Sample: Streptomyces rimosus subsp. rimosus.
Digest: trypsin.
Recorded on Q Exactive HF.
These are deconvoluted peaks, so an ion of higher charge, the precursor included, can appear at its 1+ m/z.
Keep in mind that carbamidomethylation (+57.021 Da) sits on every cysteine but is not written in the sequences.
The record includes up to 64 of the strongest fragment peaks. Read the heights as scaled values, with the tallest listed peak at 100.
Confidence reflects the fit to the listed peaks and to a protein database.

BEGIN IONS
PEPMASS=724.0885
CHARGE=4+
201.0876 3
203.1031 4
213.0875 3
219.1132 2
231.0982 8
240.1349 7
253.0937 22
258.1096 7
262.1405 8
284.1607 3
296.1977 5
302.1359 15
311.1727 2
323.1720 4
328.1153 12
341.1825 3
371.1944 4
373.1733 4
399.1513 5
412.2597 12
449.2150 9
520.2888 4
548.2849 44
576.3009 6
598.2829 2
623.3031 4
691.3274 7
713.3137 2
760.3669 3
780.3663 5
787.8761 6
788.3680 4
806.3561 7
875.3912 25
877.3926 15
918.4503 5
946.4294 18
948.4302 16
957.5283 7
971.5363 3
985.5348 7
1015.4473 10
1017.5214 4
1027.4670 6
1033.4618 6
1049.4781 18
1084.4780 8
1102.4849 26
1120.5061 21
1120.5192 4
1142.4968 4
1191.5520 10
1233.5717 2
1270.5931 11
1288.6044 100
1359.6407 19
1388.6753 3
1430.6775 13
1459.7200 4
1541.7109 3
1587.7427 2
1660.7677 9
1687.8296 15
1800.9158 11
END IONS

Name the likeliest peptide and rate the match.
1) DHPVVPDDASSLTEAAPAATAADDKADDK [98%]

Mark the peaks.
201.0876: int(EA); 203.1031: int(TE-CO); 213.0875: int(PD); 231.0982: int(TE); 240.1349: int(AAP); 253.0937: b2; 258.1096: int(AAD); 262.1405: y2; 296.1977: int(PVV); 302.1359: int(TEA); 311.1727: int(AAPA); 323.1720: b6^2+; 328.1153: int(PDD); 341.1825: int(PAAT); 373.1733: int(TEAA); 399.1513: int(PDDA); 449.2150: b4; 520.2888: a5; 548.2849: b5; 576.3009: y5; 623.3031: int(PVVPDD); 691.3274: y6; 760.3669: b7; 780.3663: y16^2+; 806.3561: y7; 875.3912: b8; 877.3926: y8; 946.4294: b9; 948.4302: y9; 1015.4473: b10-H2O; 1033.4618: b10; 1049.4781: y10; 1102.4849: b11-H2O; 1191.5520: y12; 1233.5717: b12; 1270.5931: y13-H2O; 1288.6044: y13; 1359.6407: y14; 1430.6775: y15; 1541.7109: y16-H2O; 1587.7427: b16-H2O; 1660.7677: y17

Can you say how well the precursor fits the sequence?
A theoretical m/z of 724.0888 puts the error at -0.4 ppm.

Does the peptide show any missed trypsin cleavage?
The missed-cleavage count is 1, with no cut after K25.